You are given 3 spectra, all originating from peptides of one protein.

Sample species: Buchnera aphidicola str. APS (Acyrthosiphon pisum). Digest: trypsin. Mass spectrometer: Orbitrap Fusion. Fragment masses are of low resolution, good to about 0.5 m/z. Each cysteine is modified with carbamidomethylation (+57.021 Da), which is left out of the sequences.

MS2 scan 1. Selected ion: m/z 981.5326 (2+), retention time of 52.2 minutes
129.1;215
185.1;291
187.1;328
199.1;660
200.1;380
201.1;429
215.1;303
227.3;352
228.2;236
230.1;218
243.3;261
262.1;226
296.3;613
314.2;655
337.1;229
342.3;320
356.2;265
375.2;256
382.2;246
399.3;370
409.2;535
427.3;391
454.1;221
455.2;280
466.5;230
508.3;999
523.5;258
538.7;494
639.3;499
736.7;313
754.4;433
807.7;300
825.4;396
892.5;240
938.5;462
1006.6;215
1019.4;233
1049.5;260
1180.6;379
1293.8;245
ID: LLSILEINQLADMPTYK
ID confidence: 0.99
Peak labels: 508.3 [y4], 639.3 [y5], 754.4 [y6], 825.4 [y7], 938.5 [y8], 1180.6 [y10], 1293.8 [y11], 227.3 [b2], 314.2 [b3], 427.3 [b4], 129.1 [y1-18], 1049.5 [y9-17], 296.3 [b3-18], 1006.6 [b9-18], 399.3 [a4]

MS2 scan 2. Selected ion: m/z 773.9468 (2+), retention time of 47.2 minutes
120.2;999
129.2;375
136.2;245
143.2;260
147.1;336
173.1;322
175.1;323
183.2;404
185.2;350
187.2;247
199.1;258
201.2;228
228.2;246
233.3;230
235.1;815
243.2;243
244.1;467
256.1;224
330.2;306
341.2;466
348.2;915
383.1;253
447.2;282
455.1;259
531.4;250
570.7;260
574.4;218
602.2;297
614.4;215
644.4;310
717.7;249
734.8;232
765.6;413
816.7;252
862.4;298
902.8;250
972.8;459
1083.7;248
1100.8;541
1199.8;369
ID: M[+15.9949]SIVQNTLLSLAIK
ID confidence: 0.99
Peak labels: 147.1 [y1], 531.4 [y5], 644.4 [y6], 972.8 [y9], 1100.8 [y10], 1199.8 [y11], 235.1 [b2], 348.2 [b3], 447.2 [b4], 129.2 [y1-18], 243.2 [y2-17], 1083.7 [y10-17], 330.2 [b3-18], 120.2 [a1]

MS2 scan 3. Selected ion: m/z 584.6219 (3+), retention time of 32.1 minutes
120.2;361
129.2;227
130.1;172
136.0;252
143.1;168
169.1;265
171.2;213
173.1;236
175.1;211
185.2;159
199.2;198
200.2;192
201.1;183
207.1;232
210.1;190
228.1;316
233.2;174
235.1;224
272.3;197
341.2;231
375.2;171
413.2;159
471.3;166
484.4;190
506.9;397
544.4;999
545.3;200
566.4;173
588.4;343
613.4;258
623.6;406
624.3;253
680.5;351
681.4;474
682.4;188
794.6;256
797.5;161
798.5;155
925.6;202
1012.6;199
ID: GSTFIAYSMIHPGSGAR
ID confidence: 0.99
Peak labels: 175.1 [y1], 544.4 [y6], 681.4 [y7], 341.2 [y7^2], 794.6 [y8], 925.6 [y9], 1012.6 [y10], 506.9 [y10^2], 588.4 [y11^2], 623.6 [y12^2], 680.5 [y13^2], 375.2 [b4-18], 228.1 [b3-18 or y2-18], 120.2 [imm F], 136.0 [imm Y], 545.3 [y6 13C], 682.4 [y7 13C]

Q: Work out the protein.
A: Large ribosomal subunit protein uL10 (rplJ, P57148).

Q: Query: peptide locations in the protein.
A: MSIVQNTLLSLAIK (52-65), GSTFIAYSMIHPGSGAR (78-94), LLSILEINQLADMPTYK (117-133).

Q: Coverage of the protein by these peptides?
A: The coverage comes to 48 of 165 residues, or 29%.